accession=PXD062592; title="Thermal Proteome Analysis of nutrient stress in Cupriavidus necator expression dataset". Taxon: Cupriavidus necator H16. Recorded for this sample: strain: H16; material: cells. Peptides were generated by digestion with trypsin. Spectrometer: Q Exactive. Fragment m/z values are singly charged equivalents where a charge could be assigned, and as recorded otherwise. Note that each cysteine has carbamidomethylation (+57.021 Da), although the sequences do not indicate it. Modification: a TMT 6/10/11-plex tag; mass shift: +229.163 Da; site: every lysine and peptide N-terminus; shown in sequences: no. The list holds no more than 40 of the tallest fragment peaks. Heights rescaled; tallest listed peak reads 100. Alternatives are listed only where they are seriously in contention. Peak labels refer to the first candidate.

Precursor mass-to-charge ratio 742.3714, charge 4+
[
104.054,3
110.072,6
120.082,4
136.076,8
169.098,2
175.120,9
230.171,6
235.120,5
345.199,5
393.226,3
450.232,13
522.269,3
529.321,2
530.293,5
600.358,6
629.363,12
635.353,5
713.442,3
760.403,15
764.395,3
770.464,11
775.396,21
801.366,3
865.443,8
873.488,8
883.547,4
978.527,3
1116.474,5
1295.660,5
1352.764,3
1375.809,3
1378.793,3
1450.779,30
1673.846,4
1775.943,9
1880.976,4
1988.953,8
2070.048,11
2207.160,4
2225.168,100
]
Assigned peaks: y1 +R (175.120), y3 +AF (393.226), y4 +E (522.269), y5 +L (635.353), y6 +E (764.395), y7 +T (865.443), y8 +I (978.527), b2 +NW (530.293), b3 +V (629.363), b4 +M (760.403), b5 +I (873.488), b12 (1673.846), b15 +EAD (1988.953), immonium M (104.054), immonium H (110.072), immonium F (120.082), cleaved tag (230.171)
Call: NWVMIPHVTNHDEADITELEAFR - 99%
Modified residues: only the fixed ones | Elemental formula: C129[13C]4H201N34[15N]O40S | Theoretical neutral mass: 2965.4595 Da | Matched intensity: 29% | Bonds covered: 12 of 22